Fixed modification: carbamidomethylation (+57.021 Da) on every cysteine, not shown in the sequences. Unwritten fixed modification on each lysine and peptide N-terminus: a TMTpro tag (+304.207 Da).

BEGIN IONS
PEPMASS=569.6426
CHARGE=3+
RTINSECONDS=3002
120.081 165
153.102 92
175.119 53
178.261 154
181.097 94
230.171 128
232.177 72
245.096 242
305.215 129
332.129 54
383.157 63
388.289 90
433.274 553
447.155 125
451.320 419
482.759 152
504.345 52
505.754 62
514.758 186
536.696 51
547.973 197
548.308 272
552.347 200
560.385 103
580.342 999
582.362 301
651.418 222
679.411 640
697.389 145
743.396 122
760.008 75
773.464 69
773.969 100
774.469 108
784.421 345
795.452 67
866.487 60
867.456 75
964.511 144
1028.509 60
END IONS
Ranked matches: {"QFVPM(ox)SDMK": 0.99}
Formula: C63[13C]14H125N13[15N]4O21S2 | Calculated monoisotopic mass: 1705.9028 Da | Cleavages seen: 7 of 8 | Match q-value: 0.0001 | Measured neutral mass: 1705.906 Da | Order taken from the database: P4-M5
Assigned peaks:
| m/z | ion |
|---|---|
| 451.320 | y1 |
| 582.362 | y2 |
| 697.389 | y3 |
| 784.421 | y4 |
| 1028.509 | y6 |
| 514.758 | y6^2+ |
| 433.274 | b1 |
| 580.342 | b2 |
| 679.411 | b3 |
| 867.456 | y5-64 |
| 964.511 | y6-64 |
| 482.759 | y6-64^2+ |
| 505.754 | y6-18^2+ |
| 552.347 | a2 |
| 651.418 | a3 |
| 548.308 | prec-64^3+ |
| 245.096 | internal PM(ox) |
| 332.129 | internal PM(ox)S |
| 447.155 | internal PM(ox)SD |
| 120.081 | imm(F) |
| 305.215 | whole tag |

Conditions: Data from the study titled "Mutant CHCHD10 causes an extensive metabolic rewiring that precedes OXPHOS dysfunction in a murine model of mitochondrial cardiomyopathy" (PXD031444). Sample source (organism): Mus musculus. The enzyme used for digestion was trypsin. Acquisition: HCD on Orbitrap Fusion Lumos.